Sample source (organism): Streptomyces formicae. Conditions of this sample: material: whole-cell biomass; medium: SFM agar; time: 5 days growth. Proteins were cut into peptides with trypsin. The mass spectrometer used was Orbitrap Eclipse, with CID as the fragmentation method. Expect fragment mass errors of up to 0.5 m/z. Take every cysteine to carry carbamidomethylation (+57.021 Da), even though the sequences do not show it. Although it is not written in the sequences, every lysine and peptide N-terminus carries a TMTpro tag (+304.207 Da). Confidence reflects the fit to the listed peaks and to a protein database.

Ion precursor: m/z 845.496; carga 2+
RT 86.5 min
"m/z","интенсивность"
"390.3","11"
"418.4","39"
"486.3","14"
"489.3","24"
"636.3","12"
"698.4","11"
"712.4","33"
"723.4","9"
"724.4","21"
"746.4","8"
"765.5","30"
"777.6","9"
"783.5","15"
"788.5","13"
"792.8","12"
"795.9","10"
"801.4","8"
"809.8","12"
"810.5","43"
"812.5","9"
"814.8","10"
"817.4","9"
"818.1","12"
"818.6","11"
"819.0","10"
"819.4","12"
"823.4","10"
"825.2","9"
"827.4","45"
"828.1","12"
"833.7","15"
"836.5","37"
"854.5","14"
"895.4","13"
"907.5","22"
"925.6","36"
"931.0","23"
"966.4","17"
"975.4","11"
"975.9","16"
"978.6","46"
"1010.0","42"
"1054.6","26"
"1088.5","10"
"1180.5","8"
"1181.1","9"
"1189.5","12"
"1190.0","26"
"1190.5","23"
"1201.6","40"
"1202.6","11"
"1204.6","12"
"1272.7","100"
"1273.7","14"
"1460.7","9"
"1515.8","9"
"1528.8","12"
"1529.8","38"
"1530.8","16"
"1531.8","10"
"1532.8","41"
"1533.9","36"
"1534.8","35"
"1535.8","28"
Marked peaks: y4 = 486.3; y6 = 712.4; y7 = 783.5; y8 = 854.5; y9 = 925.6; y10 = 1054.6; y11 = 1201.6; y12 = 1272.7; b1 = 418.4; b2 = 489.3; b3 = 636.3; b4 = 765.5; b6 = 907.5; b7 = 978.6; b9 = 1204.6; b12 = 1515.8; a1 = 390.3; y11 isotope = 1202.6; y12 isotope = 1273.7
Proposed sequence: IAFEAAAPEVLVR 0.99
Formula: C72[13C]7H129N17[15N]2O21
Calculated mass: 1688.9786 Da
Intensity explained: 39%
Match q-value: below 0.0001